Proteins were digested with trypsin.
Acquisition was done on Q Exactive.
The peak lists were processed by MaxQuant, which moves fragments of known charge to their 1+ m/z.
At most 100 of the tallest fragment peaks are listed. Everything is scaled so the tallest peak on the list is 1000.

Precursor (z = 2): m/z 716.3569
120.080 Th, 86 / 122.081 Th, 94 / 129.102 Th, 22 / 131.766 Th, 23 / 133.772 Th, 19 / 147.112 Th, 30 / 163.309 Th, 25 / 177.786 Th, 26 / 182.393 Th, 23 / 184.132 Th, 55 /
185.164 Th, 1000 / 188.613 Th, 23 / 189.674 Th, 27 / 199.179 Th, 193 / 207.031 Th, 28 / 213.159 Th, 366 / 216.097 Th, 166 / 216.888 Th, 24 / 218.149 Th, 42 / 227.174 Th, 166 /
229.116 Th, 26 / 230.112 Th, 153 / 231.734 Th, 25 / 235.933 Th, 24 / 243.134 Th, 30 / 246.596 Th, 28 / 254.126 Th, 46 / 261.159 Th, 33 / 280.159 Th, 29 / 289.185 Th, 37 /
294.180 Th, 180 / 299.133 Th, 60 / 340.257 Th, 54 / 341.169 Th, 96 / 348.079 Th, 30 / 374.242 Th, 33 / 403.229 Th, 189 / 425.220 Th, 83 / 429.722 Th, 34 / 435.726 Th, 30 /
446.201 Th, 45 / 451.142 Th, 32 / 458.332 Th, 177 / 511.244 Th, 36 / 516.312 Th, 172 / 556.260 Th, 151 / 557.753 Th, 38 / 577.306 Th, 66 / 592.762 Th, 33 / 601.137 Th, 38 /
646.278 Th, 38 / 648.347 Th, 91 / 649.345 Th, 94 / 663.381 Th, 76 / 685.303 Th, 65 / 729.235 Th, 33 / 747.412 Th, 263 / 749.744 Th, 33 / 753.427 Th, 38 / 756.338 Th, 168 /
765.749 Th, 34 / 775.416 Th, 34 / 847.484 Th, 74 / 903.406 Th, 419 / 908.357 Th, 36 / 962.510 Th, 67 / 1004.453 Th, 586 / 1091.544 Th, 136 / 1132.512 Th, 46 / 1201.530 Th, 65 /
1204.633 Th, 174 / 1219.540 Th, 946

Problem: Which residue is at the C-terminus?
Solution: K, lysine.

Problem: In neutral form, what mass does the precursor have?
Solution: 1430.699 Da, the result of (m/z minus 1.00728) times 2.

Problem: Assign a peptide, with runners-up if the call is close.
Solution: LVSQTFAEMMFK, 99%

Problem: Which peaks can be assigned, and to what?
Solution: 147.112 is y1, 294.180 is y2, 425.220 is y3, 556.260 is y4, 685.303 is y5, 756.338 is y6, 903.406 is y7, 1004.453 is y8, 1132.512 is y9, 1219.540 is y10, 213.159 is b2, 129.102 is y1-H2O, 557.753 is y9-H2O^2, 1201.530 is y10-H2O, 185.164 is a2, 216.097 is int. SQ, 230.112 is int. QT, 120.080 is imm(F)

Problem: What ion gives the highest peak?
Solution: At m/z 185.164 the ion is a2, which denotes the first 2 residues (LV), charge 1+, minus CO.